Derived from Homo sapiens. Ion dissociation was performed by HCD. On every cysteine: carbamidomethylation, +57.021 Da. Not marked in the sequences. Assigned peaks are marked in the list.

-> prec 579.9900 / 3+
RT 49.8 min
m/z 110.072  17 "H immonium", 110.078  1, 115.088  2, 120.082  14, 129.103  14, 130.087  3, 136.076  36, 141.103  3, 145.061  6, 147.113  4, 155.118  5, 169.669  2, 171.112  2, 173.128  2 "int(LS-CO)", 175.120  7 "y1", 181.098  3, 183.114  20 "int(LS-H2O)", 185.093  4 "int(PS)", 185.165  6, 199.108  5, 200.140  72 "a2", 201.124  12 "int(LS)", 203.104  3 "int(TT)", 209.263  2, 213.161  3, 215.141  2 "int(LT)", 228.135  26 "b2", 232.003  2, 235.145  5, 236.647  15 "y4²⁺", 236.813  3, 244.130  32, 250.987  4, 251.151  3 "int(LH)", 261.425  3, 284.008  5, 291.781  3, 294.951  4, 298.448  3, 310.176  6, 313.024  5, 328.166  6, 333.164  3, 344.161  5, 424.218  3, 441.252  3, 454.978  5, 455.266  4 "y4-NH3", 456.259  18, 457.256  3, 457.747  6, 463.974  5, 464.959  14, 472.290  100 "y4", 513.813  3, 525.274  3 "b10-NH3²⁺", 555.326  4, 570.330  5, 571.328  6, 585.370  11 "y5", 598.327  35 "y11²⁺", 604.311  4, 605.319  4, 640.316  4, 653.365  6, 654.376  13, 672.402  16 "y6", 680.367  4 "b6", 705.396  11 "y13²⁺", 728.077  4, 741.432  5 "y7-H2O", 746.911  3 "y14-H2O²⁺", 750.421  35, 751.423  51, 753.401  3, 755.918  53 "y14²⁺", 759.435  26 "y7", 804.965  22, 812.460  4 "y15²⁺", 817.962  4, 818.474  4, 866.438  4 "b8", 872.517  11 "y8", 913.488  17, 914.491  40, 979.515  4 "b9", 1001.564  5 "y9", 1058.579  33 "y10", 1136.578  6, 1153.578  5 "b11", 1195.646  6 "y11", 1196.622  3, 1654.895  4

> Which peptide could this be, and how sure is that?
NLTTLHGELSSLPSLR (near certain)

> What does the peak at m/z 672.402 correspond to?
What appears at m/z 672.402 is y6, namely the last 6 residues (SLPSLR), charge 1+.

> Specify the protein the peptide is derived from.
Protein flightless-1 homolog (FLII, Q13045), residues 67 to 82.